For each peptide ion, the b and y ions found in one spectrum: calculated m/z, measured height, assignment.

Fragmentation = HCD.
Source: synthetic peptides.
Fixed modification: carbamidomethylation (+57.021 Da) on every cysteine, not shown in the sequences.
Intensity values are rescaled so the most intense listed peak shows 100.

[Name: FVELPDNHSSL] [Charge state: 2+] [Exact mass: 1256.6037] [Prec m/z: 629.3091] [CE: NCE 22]
1126.52 / 1 b(10),
1110.54 / 2 y(10),
1039.48 / 1 b(9),
1011.47 / 45 y(9),
952.45 / 1 b(8),
882.43 / 23 y(8),
769.35 / 100 y(7),
701.35 / 1 b(6),
672.29 / 2 y(6),
586.32 / 1 b(5),
563.76 / 4 b(10)++,
557.27 / 4 y(5),
555.77 / 4 y(10)++,
520.25 / 1 b(9)++,
506.24 / 8 y(9)++,
489.27 / 29 b(4),
476.73 / 1 b(8)++,
443.22 / 1 y(4),
441.72 / 2 y(8)++,
385.18 / 9 y(7)++,
376.19 / 68 b(3),
306.17 / 1 y(3),
247.14 / 58 b(2),
132.10 / 1 y(1)

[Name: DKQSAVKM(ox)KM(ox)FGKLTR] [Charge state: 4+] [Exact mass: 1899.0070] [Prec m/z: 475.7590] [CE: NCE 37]
996.57 / 5 y(8),
868.47 / 17 y(7),
764.92 / 4 y(13)++,
721.44 / 58 y(6),
685.89 / 4 y(11)++,
636.35 / 16 y(10)++,
629.33 / 14 b(6),
574.37 / 74 y(5),
542.29 / 7 b(14)+++,
530.26 / 30 b(5),
517.35 / 31 y(4),
510.28 / 17 y(13)+++,
498.79 / 21 y(8)++,
459.22 / 14 b(4),
457.59 / 8 y(11)+++,
434.74 / 18 y(7)++,
424.57 / 8 y(10)+++,
389.25 / 100 y(3),
372.19 / 21 b(3),
361.22 / 10 y(6)++,
287.69 / 8 y(5)++,
276.17 / 40 y(2),
259.18 / 5 y(4)++,
244.13 / 25 b(2),
195.13 / 3 y(3)++,
175.12 / 68 y(1)

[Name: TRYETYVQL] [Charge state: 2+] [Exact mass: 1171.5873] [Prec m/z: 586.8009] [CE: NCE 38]
1041.50 / 6 b(8),
913.44 / 24 b(7),
814.37 / 100 b(6),
651.31 / 51 b(5),
550.26 / 21 b(4),
421.22 / 2 b(3),
407.69 / 1 b(6)++,
326.16 / 2 b(5)++,
260.16 / 9 y(2),
258.16 / 7 b(2),
132.10 / 20 y(1)

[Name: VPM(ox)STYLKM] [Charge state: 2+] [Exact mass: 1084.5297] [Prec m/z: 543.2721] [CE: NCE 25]
986.47 / 7 y(8),
936.49 / 3 b(8),
889.42 / 9 y(7),
808.39 / 17 b(7),
742.38 / 5 y(6),
695.31 / 5 b(6),
655.35 / 1 y(5),
554.30 / 1 y(4),
532.24 / 1 b(5),
493.74 / 100 y(8)++,
468.75 / 2 b(8)++,
445.21 / 4 y(7)++,
431.20 / 1 b(4),
391.24 / 1 y(3),
344.16 / 1 b(3),
278.15 / 9 y(2),
197.13 / 4 b(2),
150.06 / 4 y(1)

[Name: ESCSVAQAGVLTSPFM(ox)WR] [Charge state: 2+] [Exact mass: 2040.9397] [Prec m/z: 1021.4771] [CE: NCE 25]
1479.74 / 62 y(13),
1408.70 / 35 y(12),
1280.65 / 67 y(11),
1209.61 / 100 y(10),
1203.57 / 13 b(12),
1152.59 / 22 y(9),
1102.52 / 7 b(11),
1053.52 / 94 y(8),
940.43 / 63 y(7),
890.37 / 5 b(9),
839.39 / 58 y(6),
833.35 / 29 b(8),
762.31 / 17 b(7),
752.35 / 63 y(5),
634.25 / 7 b(6),
563.21 / 6 b(5),
464.14 / 7 b(4),
361.20 / 5 y(2),
175.12 / 14 y(1)

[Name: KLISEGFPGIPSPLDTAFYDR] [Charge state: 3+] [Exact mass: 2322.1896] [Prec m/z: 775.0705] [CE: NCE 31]
1281.61 / 53 y(11),
1226.68 / 6 b(12),
1184.56 / 11 y(10),
1097.53 / 43 y(9),
1042.59 / 62 b(10),
1000.47 / 13 y(8),
929.51 / 50 b(9),
887.39 / 31 y(7),
872.49 / 6 b(8),
775.43 / 100 b(7),
772.36 / 22 y(6),
671.31 / 11 y(5),
641.31 / 37 y(11)++,
628.37 / 4 b(6),
600.28 / 15 y(4),
592.78 / 11 y(10)++,
549.27 / 73 y(9)++,
453.21 / 5 y(3),
436.75 / 2 b(8)++,
355.27 / 3 b(3),
290.15 / 4 y(2),
175.12 / 14 y(1)

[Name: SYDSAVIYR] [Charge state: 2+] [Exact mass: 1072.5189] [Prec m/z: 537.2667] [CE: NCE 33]
823.43 / 100 y(7),
708.40 / 75 y(6),
621.37 / 21 y(5),
550.33 / 34 y(4),
451.27 / 26 y(3),
366.13 / 15 b(3),
338.18 / 16 y(2),
251.10 / 38 b(2),
175.12 / 48 y(1)

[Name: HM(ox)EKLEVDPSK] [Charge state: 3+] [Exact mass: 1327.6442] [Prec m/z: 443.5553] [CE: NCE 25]
998.46 / 2 b(8),
883.43 / 1 b(7),
787.42 / 3 y(7),
784.37 / 1 b(6),
674.34 / 10 y(6),
655.32 / 1 b(5),
596.30 / 9 y(10)++,
591.78 / 9 b(10)++,
548.26 / 1 b(9)++,
545.29 / 9 y(5),
542.24 / 7 b(4),
522.78 / 2 y(9)++,
499.73 / 100 b(8)++,
458.26 / 1 y(8)++,
446.22 / 5 y(4),
442.22 / 4 b(7)++,
414.14 / 2 b(3),
394.21 / 3 y(7)++,
392.69 / 6 b(6)++,
331.20 / 84 y(3),
328.17 / 5 b(5)++,
285.10 / 4 b(2),
271.62 / 1 b(4)++,
234.14 / 8 y(2),
147.11 / 12 y(1)

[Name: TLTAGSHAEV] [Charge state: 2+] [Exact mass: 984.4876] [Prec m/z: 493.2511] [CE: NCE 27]
884.45 / 2 y(9),
868.42 / 2 b(9),
771.36 / 100 y(8),
739.37 / 1 b(8),
670.32 / 23 y(7),
599.28 / 25 y(6),
542.26 / 3 y(5),
455.22 / 5 y(4),
442.73 / 1 y(9)++,
434.71 / 2 b(9)++,
387.22 / 1 b(4),
386.19 / 6 y(8)++,
335.66 / 1 y(7)++,
318.17 / 1 y(3),
316.19 / 8 b(3),
247.13 / 1 y(2),
215.14 / 43 b(2),
118.09 / 2 y(1)